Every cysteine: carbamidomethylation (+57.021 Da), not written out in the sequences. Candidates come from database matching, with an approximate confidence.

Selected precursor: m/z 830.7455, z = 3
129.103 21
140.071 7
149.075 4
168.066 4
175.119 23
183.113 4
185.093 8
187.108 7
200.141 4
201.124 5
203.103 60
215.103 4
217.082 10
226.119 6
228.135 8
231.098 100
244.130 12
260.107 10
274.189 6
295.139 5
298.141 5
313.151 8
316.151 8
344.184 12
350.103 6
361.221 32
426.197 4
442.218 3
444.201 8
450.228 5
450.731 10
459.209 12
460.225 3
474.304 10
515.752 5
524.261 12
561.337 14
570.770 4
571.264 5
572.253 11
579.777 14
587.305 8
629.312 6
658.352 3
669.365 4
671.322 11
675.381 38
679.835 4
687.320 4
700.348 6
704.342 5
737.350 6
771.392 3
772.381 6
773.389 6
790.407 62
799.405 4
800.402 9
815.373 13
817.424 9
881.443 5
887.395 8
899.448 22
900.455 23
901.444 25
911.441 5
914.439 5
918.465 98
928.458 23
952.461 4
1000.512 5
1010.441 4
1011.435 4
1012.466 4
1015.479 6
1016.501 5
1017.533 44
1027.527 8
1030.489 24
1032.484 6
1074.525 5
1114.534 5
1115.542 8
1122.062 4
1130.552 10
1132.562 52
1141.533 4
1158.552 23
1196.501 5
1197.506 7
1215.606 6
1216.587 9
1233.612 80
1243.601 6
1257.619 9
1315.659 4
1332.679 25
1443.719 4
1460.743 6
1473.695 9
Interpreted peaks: [(790.407, "y(7)+"), (918.465, "y(8)+ +Q"), (1017.533, "y(9)+ +V"), (1132.562, "y(10)+ +D"), (1233.612, "y(11)+ +T"), (1332.679, "y(12)+ +V"), (1460.743, "y(13)+ +Q"), (952.461, "y(17)++"), (1016.501, "y(18)++ +K"), (1130.552, "y(20)++ +ID"), (231.098, "b(2)+ +TE"), (344.184, "b(3)+ +I"), (459.209, "b(4)+ +D"), (587.305, "b(5)+ +K"), (771.392, "b(7)+ +PS"), (899.448, "b(8)+ +Q"), (450.228, "b(8)++"), (1030.489, "b(9)+ +M"), (515.752, "b(9)++"), (1158.552, "b(10)+ +Q"), (579.777, "b(10)++"), (1257.619, "b(11)+ +V"), (629.312, "b(11)++"), (679.835, "b(12)++ +T"), (1473.695, "b(13)+ +D"), (737.350, "b(13)++"), (129.103, "y(1)-H2O+"), (658.352, "y(6)-NH3+"), (772.381, "y(7)-H2O+"), (900.455, "y(8)-H2O+"), (901.444, "y(8)-NH3+"), (450.731, "y(8)-H2O++"), (1000.512, "y(9)-NH3+"), (1114.534, "y(10)-H2O+"), (1115.542, "y(10)-NH3+"), (1215.606, "y(11)-H2O+"), (1216.587, "y(11)-NH3+"), (1315.659, "y(12)-NH3+"), (1443.719, "y(13)-NH3+"), (1122.062, "y(20)-NH3++"), (881.443, "b(8)-H2O+"), (1012.466, "b(9)-H2O+"), (1141.533, "b(10)-NH3+"), (570.770, "b(10)-H2O++"), (571.264, "b(10)-NH3++"), (671.322, "b(12)-NH3++"), (203.103, "a(2)+"), (183.113, "internal-VT-H2O"), (185.093, "internal-PS"), (187.108, "internal-SV"), (200.141, "internal-QV-CO"), (201.124, "internal-VT"), (215.103, "internal-DV"), (217.082, "internal-TD"), (228.135, "internal-QV"), (244.130, "internal-DK"), (260.107, "internal-QM"), (295.139, "internal-PSQ-H2O"), (298.141, "internal-VTD-H2O"), (313.151, "internal-PSQ"), (316.151, "internal-VTD"), (460.225, "internal-MQVT"), (572.253, "internal-PSQMQ"), (773.389, "y(7)-H2O+ 13C")]
Best match: TEIDKPSQMQVTDVQDNS(+27.99)ISVK, probability 0.45; or TEIDKPSQMQVTDVQDNSIS(+27.99)VK, probability 0.40
The doubt is over which residue is modified.
Organism: Homo sapiens
Measured neutral mass: 2489.215 Da

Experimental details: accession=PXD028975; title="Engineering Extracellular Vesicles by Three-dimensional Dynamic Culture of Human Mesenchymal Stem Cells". Sample organism: Homo sapiens. Conditions of this sample: strain: primary bone marrow mesenchymal stem cells; material: extracellular vesicles from conditioned medium; treatment: 3D dynamic aggregate culture; medium: alpha-MEM with 10% EV-depleted fetal bovine serum; extract: PEG precipitation, S-trap digest, high pH reversed-phase fractionation. Protein cleavage by trypsin. Acquisition was done on Q Exactive HF.